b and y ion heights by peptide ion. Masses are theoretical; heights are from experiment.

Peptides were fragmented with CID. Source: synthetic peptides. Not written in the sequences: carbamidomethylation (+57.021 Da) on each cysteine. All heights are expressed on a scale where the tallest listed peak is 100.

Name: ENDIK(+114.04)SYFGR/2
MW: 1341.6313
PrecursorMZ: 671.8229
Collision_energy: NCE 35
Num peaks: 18
232.140 13 y2
359.120 6 b3
379.209 27 y3
436.225 9 y6 2+
472.204 5 b4
492.767 32 y7 2+
542.272 31 y4
550.280 14 y8 2+
607.302 7 y9 2+
629.304 100 y5
714.342 8 b5
801.374 3 b6
871.442 70 y6
964.437 4 b7
984.526 7 y7
1099.553 7 y8
1111.505 5 b8
1168.527 1 b9

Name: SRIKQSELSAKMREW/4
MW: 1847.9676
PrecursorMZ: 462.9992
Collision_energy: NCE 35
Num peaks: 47
205.097 19 y1
243.163 5 b4 2+
244.140 26 b2
245.624 4 y3 2+
250.464 3 y5 3+
274.143 4 y6 3+
277.156 1 b7 3+
307.193 22 b5 2+
311.144 12 y4 2+
314.850 2 b8 3+
334.140 3 y2
340.848 2 y8 3+
343.861 2 b9 3+
350.709 5 b6 2+
357.224 24 b3
367.540 3 b10 3+
375.192 22 y5 2+
383.862 9 y9 3+
410.238 4 b11 3+
410.710 13 y6 2+
412.873 41 y10 3+
415.230 13 b7 2+
454.226 100 y7 2+
471.772 5 b8 2+
485.319 80 b4
490.241 26 y3
498.257 11 y12 3+
505.952 14 b13 3+
510.768 83 y8 2+
515.288 12 b9 2+
535.952 6 y13 3+
548.966 82 b14 3+
550.807 22 b10 2+
575.290 27 y9 2+
587.986 16 y14 3+
613.378 9 b5
614.854 13 b11 2+
618.806 94 y10 2+
621.281 97 y4
682.835 31 y11 2+
700.410 2 b6
749.376 13 y5
820.413 6 y6
829.453 3 b7
907.445 5 y7
942.537 1 b8
1020.530 1 y8

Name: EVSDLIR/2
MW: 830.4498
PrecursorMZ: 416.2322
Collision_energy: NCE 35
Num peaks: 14
175.119 100 y1
229.118 10 b2
258.661 3 y4 2+
288.203 87 y2
302.177 52 y5 2+
316.150 3 b3
351.711 2 y6 2+
401.287 63 y3
431.177 10 b4
516.314 34 y4
544.261 7 b5
603.346 51 y5
657.345 2 b6
702.414 3 y6